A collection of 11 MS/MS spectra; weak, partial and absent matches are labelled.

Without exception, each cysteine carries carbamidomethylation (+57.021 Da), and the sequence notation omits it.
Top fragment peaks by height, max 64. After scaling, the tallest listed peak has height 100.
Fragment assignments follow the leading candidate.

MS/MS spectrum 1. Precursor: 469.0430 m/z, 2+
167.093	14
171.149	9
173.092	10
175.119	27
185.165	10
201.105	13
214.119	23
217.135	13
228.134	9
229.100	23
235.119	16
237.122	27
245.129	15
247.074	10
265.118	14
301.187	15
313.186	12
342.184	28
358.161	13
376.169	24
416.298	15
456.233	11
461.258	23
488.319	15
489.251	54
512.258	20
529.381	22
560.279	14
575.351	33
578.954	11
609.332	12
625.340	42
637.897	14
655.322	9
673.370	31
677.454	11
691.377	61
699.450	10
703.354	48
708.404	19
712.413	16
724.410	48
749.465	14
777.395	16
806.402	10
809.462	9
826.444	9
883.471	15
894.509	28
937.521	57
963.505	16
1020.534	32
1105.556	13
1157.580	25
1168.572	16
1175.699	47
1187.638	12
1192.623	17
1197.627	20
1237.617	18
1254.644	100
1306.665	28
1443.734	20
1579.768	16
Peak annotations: none
Suggested sequence: no confident match

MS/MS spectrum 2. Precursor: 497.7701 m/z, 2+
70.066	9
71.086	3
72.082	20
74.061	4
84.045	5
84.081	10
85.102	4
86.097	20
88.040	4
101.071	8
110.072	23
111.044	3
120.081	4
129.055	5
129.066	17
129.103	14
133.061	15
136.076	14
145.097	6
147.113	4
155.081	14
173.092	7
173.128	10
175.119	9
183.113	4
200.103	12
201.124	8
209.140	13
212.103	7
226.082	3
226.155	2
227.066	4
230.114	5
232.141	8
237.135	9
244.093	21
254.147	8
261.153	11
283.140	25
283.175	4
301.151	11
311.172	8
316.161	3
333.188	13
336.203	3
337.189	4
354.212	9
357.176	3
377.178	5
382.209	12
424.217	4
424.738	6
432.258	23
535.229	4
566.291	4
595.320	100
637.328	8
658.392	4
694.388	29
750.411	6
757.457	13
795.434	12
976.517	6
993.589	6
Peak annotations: none
Suggested sequence: none found

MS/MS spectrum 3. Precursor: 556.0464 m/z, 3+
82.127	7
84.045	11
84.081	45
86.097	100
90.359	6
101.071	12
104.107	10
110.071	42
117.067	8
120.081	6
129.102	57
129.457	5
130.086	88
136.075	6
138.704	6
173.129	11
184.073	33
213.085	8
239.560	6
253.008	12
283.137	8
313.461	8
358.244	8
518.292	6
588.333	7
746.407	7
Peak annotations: none
Suggested sequence: no reliable match

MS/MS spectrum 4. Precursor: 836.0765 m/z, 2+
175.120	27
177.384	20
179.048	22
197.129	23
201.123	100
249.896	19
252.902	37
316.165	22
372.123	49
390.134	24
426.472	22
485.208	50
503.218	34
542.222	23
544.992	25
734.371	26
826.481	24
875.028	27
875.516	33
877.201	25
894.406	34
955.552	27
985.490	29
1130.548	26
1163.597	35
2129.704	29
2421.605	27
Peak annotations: none
Suggested sequence: no reliable match

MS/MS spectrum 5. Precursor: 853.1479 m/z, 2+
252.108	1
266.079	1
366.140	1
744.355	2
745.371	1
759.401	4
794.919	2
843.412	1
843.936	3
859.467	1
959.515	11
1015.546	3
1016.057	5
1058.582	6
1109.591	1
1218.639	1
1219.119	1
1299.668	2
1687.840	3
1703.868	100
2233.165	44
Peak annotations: none
Suggested sequence: no peptide assigned

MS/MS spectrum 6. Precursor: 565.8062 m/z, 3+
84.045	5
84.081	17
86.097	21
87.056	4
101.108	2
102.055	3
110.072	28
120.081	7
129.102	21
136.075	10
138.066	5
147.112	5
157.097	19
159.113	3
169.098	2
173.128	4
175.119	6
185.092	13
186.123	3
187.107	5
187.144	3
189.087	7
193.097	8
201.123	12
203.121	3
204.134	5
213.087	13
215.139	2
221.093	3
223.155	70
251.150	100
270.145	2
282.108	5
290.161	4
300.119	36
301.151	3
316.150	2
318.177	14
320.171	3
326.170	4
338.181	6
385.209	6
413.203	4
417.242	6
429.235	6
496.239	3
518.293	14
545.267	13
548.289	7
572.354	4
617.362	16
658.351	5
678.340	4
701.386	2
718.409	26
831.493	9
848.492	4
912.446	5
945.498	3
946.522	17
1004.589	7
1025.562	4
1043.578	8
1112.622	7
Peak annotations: none
Suggested sequence: unidentified

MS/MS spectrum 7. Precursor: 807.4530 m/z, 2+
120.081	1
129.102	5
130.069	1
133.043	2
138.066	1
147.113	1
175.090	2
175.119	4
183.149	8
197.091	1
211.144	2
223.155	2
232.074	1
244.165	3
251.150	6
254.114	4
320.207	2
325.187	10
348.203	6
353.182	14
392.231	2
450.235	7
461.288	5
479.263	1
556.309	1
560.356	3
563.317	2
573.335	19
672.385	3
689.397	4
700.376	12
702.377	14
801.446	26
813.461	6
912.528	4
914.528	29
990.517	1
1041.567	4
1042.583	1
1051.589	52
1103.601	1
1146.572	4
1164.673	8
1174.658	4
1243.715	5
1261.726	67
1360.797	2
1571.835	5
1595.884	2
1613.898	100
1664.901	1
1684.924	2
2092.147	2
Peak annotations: none
Suggested sequence: no reliable match

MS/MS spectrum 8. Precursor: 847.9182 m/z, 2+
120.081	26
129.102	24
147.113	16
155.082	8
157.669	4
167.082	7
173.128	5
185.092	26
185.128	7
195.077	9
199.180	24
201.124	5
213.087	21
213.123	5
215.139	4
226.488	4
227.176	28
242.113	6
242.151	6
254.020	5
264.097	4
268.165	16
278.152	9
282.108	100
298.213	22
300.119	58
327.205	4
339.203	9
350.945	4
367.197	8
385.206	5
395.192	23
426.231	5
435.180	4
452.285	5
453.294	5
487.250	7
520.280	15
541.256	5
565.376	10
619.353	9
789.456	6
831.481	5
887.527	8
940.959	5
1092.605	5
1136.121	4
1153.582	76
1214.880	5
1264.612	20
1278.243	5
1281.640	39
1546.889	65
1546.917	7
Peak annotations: none
Suggested sequence: none found

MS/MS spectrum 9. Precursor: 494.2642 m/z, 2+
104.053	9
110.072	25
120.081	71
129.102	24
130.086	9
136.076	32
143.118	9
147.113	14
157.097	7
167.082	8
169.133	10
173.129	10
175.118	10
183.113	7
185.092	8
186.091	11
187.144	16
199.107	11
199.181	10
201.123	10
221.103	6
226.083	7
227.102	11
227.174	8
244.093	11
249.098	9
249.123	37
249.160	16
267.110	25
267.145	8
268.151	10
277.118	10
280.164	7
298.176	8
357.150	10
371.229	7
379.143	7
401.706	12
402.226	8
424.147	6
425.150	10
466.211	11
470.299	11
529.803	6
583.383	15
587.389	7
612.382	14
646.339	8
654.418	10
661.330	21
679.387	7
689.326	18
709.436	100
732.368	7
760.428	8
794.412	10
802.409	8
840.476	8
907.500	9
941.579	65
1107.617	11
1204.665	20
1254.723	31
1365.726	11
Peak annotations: none
Suggested sequence: unidentified

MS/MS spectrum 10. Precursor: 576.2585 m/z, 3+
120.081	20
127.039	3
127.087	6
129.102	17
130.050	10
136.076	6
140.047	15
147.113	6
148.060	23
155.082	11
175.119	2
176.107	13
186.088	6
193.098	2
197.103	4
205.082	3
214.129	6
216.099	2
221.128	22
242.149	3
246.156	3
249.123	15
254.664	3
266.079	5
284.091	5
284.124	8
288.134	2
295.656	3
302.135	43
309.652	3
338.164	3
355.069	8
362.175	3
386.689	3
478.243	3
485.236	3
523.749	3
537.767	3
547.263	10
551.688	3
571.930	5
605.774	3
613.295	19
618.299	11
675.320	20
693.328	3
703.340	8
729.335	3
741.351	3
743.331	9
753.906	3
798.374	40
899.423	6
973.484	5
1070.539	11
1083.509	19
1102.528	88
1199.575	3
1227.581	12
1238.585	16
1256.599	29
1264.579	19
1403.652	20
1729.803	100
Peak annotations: none
Suggested sequence: unknown

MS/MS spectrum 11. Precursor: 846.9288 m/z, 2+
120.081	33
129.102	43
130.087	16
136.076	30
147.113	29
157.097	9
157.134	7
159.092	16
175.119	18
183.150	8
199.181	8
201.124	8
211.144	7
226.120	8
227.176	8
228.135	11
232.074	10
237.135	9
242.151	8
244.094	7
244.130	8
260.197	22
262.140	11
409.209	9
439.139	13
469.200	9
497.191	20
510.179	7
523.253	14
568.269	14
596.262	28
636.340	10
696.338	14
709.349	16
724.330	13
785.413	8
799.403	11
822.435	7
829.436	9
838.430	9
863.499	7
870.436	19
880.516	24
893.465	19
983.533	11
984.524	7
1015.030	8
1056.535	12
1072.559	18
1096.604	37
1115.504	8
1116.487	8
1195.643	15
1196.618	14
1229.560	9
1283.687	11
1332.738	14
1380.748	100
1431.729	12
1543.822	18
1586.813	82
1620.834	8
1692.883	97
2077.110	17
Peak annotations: none
Suggested sequence: no reliable match

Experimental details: The sample was prepared from Nematostella vectensis. The digestion used trypsin. Tandem mass spectra were obtained on Q Exactive. Charge deconvolution was applied to those fragments whose charge was readable.